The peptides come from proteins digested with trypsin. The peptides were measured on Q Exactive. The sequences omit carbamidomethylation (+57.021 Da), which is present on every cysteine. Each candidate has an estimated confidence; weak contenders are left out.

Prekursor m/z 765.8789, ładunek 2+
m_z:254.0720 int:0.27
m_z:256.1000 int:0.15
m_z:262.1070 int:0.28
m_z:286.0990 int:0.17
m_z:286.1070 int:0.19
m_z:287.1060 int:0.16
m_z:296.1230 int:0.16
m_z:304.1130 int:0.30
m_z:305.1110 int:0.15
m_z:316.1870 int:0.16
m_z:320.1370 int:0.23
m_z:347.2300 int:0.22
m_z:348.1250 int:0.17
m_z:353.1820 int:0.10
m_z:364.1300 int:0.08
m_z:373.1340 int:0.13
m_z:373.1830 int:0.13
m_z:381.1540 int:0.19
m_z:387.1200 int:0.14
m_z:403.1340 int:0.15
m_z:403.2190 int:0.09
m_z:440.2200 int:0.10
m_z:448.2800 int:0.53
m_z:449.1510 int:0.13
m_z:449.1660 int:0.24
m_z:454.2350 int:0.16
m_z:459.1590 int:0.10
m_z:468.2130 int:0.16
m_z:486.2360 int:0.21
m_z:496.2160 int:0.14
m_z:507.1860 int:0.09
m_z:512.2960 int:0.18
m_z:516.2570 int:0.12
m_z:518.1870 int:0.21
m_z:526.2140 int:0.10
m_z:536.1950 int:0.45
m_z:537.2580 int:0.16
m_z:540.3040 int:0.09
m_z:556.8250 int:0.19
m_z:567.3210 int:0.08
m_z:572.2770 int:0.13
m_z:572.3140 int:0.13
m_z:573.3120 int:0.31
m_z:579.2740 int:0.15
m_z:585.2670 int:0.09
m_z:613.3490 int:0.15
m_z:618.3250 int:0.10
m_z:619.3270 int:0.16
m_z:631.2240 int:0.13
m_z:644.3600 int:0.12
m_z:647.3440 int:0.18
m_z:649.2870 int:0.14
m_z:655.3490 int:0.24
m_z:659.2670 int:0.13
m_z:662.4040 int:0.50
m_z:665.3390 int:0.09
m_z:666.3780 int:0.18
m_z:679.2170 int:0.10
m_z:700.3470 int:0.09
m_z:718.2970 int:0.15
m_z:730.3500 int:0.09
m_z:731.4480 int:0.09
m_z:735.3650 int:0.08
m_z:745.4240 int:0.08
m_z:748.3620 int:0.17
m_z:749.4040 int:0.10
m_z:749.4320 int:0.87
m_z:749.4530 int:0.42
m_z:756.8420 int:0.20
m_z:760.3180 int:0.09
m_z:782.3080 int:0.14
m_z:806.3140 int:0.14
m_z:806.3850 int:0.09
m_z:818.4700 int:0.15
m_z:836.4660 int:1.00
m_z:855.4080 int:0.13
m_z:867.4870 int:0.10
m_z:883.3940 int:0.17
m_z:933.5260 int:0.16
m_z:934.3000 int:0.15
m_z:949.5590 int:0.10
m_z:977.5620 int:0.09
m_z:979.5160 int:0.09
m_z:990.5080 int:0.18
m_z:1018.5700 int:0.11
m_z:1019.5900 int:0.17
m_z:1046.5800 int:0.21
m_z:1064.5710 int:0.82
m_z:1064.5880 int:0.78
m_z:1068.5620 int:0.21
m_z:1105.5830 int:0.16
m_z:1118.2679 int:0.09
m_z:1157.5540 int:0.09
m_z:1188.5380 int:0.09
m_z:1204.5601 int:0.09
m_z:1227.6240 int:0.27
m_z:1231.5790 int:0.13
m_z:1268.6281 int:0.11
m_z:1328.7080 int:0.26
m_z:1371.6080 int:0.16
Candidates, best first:
1) DSTYS(+27.99)LSSTLTLSK (confidence 0.75)
Neutral mass: 1529.743 Da
Peak labels:
- 347.2300: y3 +LSK
- 448.2800: y4 +T
- 662.4040: y6 +TL
- 749.4320: y7 +S
- 836.4660: y8 +S
- 949.5590: y9 +L
- 1064.5880: y10 +S(+27.99)
- 1227.6240: y11 +Y
- 1328.7080: y12 +T
- 304.1130: b3 +DST
- 782.3080: b7
- 818.4700: y8-H2O
- 1046.5800: y10-H2O
- 286.1070: b3-H2O
- 449.1660: b4-H2O
- 316.1870: int TLT
- 403.2190: int STLT